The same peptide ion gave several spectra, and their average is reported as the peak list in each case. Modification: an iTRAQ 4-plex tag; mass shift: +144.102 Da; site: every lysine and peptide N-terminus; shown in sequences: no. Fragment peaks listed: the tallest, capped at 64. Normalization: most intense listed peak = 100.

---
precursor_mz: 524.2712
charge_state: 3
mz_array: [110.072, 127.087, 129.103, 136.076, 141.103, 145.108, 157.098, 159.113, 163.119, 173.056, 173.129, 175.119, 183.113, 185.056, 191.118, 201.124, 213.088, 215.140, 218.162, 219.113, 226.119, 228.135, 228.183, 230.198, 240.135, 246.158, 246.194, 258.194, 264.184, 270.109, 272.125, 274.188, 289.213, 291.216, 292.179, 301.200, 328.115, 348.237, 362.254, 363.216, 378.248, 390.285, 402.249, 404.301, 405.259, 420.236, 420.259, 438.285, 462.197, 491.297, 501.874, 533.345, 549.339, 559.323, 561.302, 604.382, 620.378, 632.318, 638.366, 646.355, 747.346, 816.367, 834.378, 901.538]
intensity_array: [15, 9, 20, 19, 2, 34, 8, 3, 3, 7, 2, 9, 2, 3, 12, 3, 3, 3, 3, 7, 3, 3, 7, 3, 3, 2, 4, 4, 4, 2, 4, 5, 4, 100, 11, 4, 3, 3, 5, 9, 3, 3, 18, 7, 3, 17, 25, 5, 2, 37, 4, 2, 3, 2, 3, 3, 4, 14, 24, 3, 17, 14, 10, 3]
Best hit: FAGPDDSVFAEK (0.99)
PTMs: only the fixed ones; Formula: C66[13C]6H107N15[15N]2O22; Monoisotopic mass: 1569.7919 Da; Cleavages seen: 10 of 11
Peak annotations: y1 = 291.216 | y3 = 491.297 | cleaved tag = 145.108 | y2 = 420.259 | y4 = 638.366 | y2-18 = 402.249 | b6 = 747.346 | b3 = 420.236 | b5 = 632.318 | b7-18 = 816.367 | int FA-28 = 191.118 | b1 = 292.179 | b7 = 834.378 | b2 = 363.216 | int FA = 219.113 | y1-17 = 274.188 | a1 = 264.184 | int PD = 213.088 | int AGP = 226.119 | int PDD = 328.115 | int GPD = 270.109

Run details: Organism of origin: Plasmodium falciparum. The peptide ions were fragmented by HCD.